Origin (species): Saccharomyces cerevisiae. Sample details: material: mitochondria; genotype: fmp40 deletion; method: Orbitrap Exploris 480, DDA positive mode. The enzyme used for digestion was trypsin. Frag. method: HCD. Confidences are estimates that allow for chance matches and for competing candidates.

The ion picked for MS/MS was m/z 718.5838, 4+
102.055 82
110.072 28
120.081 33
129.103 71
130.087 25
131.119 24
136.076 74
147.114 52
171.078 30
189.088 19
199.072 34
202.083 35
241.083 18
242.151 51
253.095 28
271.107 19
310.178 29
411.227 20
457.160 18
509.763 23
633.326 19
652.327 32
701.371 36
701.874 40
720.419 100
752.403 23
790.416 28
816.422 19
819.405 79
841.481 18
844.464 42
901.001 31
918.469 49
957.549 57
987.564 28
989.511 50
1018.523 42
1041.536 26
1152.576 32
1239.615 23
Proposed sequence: ESEEVDKM(+15.99)YDEVVFDHLHEITYK (uncertain)
Observed mass: 2870.306 Da
Ions assigned:
y1 147.114
y2 310.178
y3 411.227
y6 790.416
y11++ 701.371
y1-H2O 129.103
y1-NH3 130.087
b2-H2O 199.072
b4-H2O 457.160
a1 102.055
a2 189.088
immonium H 110.072
immonium F 120.081
immonium Y 136.076
y11++ iso1 701.874